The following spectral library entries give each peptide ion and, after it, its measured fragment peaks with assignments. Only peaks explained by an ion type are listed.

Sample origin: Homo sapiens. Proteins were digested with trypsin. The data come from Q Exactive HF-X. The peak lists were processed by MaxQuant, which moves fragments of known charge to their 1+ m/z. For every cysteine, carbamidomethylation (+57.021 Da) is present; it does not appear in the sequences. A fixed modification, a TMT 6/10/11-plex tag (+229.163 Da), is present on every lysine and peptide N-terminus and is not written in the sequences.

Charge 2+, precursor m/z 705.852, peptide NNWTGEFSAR
102.055 = 6 <imm. E>
112.087 = 2 <imm. R-NH3>
120.081 = 14 <imm. F>
158.092 = 8 <y1-NH3>
159.092 = 2 <imm. W>
175.119 = 31 <y1>
229.130 = 6 <y2-NH3>
230.170 = 48 <intact tag>
246.156 = 3 <y2>
288.119 = 2 <internal TGE>
316.162 = 4 <y3-NH3>
316.218 = 4 <a1>
333.188 = 2 <y3>
344.213 = 11 <b1>
430.262 = 4 <a2>
458.257 = 10 <b2>
463.230 = 2 <y4-NH3>
480.257 = 13 <y4>
616.337 = 6 <a3>
644.336 = 8 <b3>
666.321 = 5 <y6>
696.847 = 2 <precursor-H2O²⁺>
745.384 = 5 <b4>
767.368 = 7 <y7>
802.405 = 7 <b5>
903.452 = 6 <a6>
914.419 = 2 <b6-NH3>
931.448 = 19 <b6>
953.448 = 5 <y8>
1067.491 = 8 <y9>
1165.540 = 3 <b8>
1410.696 = 100 <precursor>
Assignment confidence: 99%

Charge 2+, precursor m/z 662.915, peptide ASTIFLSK
120.081 = 31 <imm. F>
230.170 = 72 <intact tag>
273.212 = 8 <a1>
301.207 = 14 <b1>
360.244 = 3 <a2>
376.275 = 37 <y1>
388.239 = 8 <b2>
461.293 = 5 <a3>
463.307 = 17 <y2>
471.277 = 3 <b3-H2O>
489.287 = 17 <b3>
576.392 = 11 <y3>
584.361 = 2 <b4-H2O>
723.460 = 16 <y4>
749.440 = 19 <b5>
836.543 = 4 <y5>
862.525 = 9 <b6>
937.591 = 3 <y6>
949.558 = 3 <b7>
1024.625 = 7 <y7>
1324.825 = 100 <precursor>
Assignment confidence: 99%

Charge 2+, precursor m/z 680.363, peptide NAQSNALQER
101.071 = 2 <imm. Q>
112.087 = 2 <imm. R-NH3>
158.092 = 3 <y1-NH3>
175.119 = 15 <y1>
230.170 = 10 <intact tag>
273.119 = 1 <internal SNA>
287.135 = 1 <y2-NH3>
304.162 = 1 <y2>
316.218 = 3 <a1>
344.213 = 9 <b1>
387.255 = 3 <a2>
415.194 = 2 <y3-NH3>
415.250 = 5 <b2>
432.220 = 2 <y3>
515.314 = 2 <a3>
543.309 = 8 <b3>
545.305 = 1 <y4>
616.342 = 2 <y5>
630.341 = 2 <b4>
671.357 = 2 <precursor-H2O²⁺>
726.373 = 2 <b5-H2O>
730.385 = 1 <y6>
744.384 = 7 <b5>
787.426 = 3 <a6>
798.395 = 2 <b6-NH3>
815.421 = 18 <b6>
817.416 = 5 <y7>
928.507 = 6 <b7>
945.474 = 3 <y8>
1016.513 = 6 <y9>
1056.566 = 2 <b8>
1359.719 = 100 <precursor>
Assignment confidence: 99%

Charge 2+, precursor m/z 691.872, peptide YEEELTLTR
102.055 = 3 <imm. E>
112.087 = 4 <imm. R-NH3>
136.076 = 5 <imm. Y>
158.092 = 5 <y1-NH3>
175.119 = 28 <y1>
230.170 = 67 <intact tag>
259.140 = 7 <y2-NH3>
276.166 = 3 <y2>
365.239 = 3 <a1>
372.224 = 3 <y3-NH3>
393.233 = 5 <b1>
490.298 = 2 <y4>
522.276 = 4 <b2>
603.383 = 6 <y5>
623.323 = 2 <a3>
651.320 = 6 <b3>
732.425 = 2 <y6>
752.369 = 3 <a4>
780.362 = 16 <b4>
861.465 = 5 <y7>
893.446 = 11 <b5>
976.484 = 7 <b6-H2O>
990.509 = 5 <y8>
994.493 = 8 <b6>
1382.739 = 100 <precursor>
Assignment confidence: 99%